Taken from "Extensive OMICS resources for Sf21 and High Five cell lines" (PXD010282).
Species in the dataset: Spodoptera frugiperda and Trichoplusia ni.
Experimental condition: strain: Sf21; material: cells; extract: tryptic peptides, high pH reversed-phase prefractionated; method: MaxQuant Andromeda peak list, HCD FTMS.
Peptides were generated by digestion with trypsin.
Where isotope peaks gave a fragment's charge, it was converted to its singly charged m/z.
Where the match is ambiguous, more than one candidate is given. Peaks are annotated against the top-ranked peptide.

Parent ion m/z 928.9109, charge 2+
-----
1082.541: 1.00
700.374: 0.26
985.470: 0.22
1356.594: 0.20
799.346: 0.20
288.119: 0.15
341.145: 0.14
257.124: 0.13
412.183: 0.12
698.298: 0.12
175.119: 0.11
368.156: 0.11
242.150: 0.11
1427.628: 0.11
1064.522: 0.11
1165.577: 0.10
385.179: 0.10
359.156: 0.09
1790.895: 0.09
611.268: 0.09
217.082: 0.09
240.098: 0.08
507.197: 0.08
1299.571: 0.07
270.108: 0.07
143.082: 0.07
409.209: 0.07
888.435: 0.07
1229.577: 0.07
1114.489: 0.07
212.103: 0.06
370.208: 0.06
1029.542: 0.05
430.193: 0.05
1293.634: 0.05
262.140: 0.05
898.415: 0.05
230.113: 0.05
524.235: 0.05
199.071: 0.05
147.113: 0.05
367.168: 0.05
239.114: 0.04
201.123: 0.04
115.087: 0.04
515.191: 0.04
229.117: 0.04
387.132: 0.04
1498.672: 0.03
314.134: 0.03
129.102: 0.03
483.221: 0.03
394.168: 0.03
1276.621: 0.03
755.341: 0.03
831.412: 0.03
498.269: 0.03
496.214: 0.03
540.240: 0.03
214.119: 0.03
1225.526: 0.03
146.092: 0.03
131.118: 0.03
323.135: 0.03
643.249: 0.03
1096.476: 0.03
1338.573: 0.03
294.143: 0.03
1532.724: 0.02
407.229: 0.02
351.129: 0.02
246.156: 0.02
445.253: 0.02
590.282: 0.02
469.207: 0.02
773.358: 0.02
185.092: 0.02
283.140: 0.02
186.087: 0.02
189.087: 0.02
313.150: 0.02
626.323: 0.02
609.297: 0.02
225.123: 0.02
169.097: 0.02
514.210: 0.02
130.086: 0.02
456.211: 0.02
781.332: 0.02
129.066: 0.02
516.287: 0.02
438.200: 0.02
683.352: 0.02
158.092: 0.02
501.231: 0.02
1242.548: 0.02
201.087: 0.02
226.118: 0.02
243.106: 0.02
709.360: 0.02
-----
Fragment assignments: [(147.113, "y1"), (262.140, "y2"), (409.209, "y3"), (524.235, "y4"), (611.268, "y5"), (698.298, "y6"), (799.346, "y7"), (898.415, "y8"), (1114.489, "y10"), (1242.548, "y11"), (1299.571, "y12"), (1356.594, "y13"), (1427.628, "y14"), (1498.672, "y15"), (143.082, "b2"), (230.113, "b3"), (359.156, "b4"), (430.193, "b5"), (501.231, "b6"), (129.102, "y1-H2O"), (130.086, "y1-NH3"), (781.332, "y7-H2O"), (1096.476, "y10-H2O"), (1225.526, "y11-NH3"), (1338.573, "y13-H2O"), (212.103, "b3-H2O"), (341.145, "b4-H2O"), (412.183, "b5-H2O"), (483.221, "b6-H2O"), (540.240, "b7-H2O"), (115.087, "a2"), (186.087, "int. AGG"), (243.106, "int. GGQ"), (257.124, "int. AAGG"), (270.108, "int. ASE-H2O"), (288.119, "int. ASE")]
Likeliest peptide: AASEAAGGQESVTSSDFDK
Estimated confidence: 0.99
Calculated mass: 1855.8072 Da; Precursor error: +0.0 ppm; Bonds covered: 16 of 18; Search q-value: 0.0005; Measured neutral mass: 1855.807 Da